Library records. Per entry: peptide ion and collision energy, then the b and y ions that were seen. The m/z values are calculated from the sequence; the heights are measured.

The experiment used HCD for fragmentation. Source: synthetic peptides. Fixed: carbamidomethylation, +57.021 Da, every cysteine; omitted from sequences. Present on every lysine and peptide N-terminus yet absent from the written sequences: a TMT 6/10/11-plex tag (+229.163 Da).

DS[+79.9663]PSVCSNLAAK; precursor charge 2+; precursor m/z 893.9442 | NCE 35
345.197	100	b1
376.276	92	y1
447.313	71	y2
512.195	41	b2
518.350	56	y3
631.434	25	y4
638.350	2	y10^2
745.477	15	y5
795.349	4	b5
832.509	27	y6
992.540	35	y7
1091.608	11	y8
1156.454	3	b8
1178.640	5	y9
1275.693	59	y10
1340.575	2	b10

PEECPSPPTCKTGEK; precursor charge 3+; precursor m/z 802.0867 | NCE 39
376.276	37	y1
456.266	45	b2
505.318	4	y2
510.826	8	y5^2
562.340	27	y3
585.308	58	b3
590.842	9	y6^2
641.365	3	y7^2
663.387	31	y4
689.892	14	y8^2
738.418	100	y9^2
745.339	62	b4
781.934	15	y10^2
830.461	26	y11^2
842.392	8	b5
871.436	5	b11^2
910.476	11	y12^2
921.960	3	b12^2
929.424	34	b6
974.997	4	y13^2
1014.992	7	b14^2
1180.676	7	y6
1378.776	11	y8
1475.829	7	y9

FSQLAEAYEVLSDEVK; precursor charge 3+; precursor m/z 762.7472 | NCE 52
376.276	46	y1
377.239	19	b1
464.271	20	b2
475.344	20	y2
574.324	8	y8^2
592.329	100	b3
604.387	11	y3
705.413	66	b4
719.414	5	y4
776.450	45	b5
806.446	9	y5
905.493	49	b6
919.530	2	y6
976.530	23	b7
1139.593	2	b8
1268.636	1	b9

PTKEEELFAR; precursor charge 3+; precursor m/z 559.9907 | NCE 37
175.119	80	y1
246.156	5	y2
393.224	5	y3
393.268	7	b3^2
428.271	4	b2
457.789	14	b4^2
506.309	24	y4
522.310	33	b5^2
586.832	100	b6^2
625.851	10	y8^2
635.351	17	y5
643.374	72	b7^2
676.375	9	y9^2
716.908	28	b8^2
752.427	48	b9^2
764.394	14	y6
893.436	16	y7
1250.694	4	y8
1351.742	6	y9

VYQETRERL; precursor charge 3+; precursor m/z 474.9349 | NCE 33
288.203	6	y2
329.239	24	b1
337.701	100	y5^2
417.246	6	y3
492.302	29	b2
547.783	6	y8^2
568.301	12	b7^2
620.361	18	b3
749.403	35	b4

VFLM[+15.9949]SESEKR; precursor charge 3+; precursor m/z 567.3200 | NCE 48
175.119	58	y1
266.692	51	y2^2
329.239	100	b1
331.213	13	y3^2
374.729	18	y4^2
439.251	19	y5^2
476.307	72	b2
482.767	7	y6^2
532.377	7	y2
589.391	26	b3
748.451	3	y4
877.494	1	y5
964.526	4	y6

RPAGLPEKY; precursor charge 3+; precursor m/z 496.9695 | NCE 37
182.081	9	y1
193.639	4	b1^2
277.684	1	b3^2
306.195	25	b4^2
362.737	16	b5^2
383.221	35	y4^2
386.271	12	b1
411.263	10	b6^2
475.785	19	b7^2
539.339	55	y2
554.361	2	b3
611.383	16	b4
668.382	68	y3
724.467	28	b5
765.434	100	y4
878.518	3	y5
935.540	4	y6
950.562	13	b7
1103.630	8	y8

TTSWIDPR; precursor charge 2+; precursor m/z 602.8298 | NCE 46
175.119	73	y1
272.172	100	y2
331.218	10	b1
432.266	8	b2
519.298	15	b3
705.377	4	b4
818.461	1	b5
933.488	2	b6

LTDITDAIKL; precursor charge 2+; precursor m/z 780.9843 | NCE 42
132.102	2	y1
343.254	42	b1
444.302	13	b2
489.360	45	y2
559.329	100	b3
602.444	13	y3
672.413	16	b4
673.481	32	y4
715.437	6	b9^2
773.461	7	b5
788.508	7	y5
888.488	52	b6
959.525	24	b7
1002.640	9	y7
1072.609	10	b8
1117.667	3	y8
1218.714	6	y9